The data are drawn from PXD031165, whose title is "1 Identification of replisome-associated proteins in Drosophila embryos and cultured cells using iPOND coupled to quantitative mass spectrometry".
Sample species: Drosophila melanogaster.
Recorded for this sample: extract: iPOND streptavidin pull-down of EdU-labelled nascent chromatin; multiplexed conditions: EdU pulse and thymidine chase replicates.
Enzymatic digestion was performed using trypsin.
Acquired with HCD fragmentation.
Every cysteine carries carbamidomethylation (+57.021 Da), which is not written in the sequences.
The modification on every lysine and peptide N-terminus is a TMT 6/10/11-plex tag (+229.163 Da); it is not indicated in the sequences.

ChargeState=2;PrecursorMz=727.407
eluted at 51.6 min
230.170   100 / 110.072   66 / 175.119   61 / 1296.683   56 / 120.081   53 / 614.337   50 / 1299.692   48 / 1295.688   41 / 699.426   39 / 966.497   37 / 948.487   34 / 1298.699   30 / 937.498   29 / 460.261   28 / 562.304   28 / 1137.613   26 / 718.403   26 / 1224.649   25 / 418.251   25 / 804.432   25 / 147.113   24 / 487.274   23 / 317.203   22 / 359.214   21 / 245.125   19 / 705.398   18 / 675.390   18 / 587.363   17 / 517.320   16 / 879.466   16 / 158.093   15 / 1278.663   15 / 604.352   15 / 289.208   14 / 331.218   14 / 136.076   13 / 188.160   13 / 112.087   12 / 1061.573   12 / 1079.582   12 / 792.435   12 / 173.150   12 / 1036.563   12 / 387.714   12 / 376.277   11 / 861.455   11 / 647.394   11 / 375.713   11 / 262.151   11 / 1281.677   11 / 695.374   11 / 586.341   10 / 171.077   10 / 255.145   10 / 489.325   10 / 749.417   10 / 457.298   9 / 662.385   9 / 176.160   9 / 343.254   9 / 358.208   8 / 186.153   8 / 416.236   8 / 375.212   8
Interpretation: STVSTSSSIISR (confidence 99%)
Matched intensity: 44%
Bond coverage: 11 of 11
Precursor neutral mass: 1452.799 Da
Residues whose order the peaks leave open: none
Matched peaks: 175.119 [y1]; 262.151 [y2]; 662.385 [y6]; 749.417 [y7]; 375.212 [y7^2]; 937.498 [y9]; 1036.563 [y10]; 1137.613 [y11]; 317.203 [b1]; 418.251 [b2]; 517.320 [b3]; 604.352 [b4]; 705.398 [b5]; 792.435 [b6]; 879.466 [b7]; 966.497 [b8]; 1079.582 [b9]; 158.093 [y1-NH3]; 245.125 [y2-NH3]; 358.208 [y3-NH3]; 586.341 [b4-H2O]; 861.455 [b7-H2O]; 948.487 [b8-H2O]; 1061.573 [b9-H2O]; 289.208 [a1]; 489.325 [a3]; 718.403 [prec-H2O^2]; 112.087 [R-NH3 immonium]; 230.170 [cleaved tag]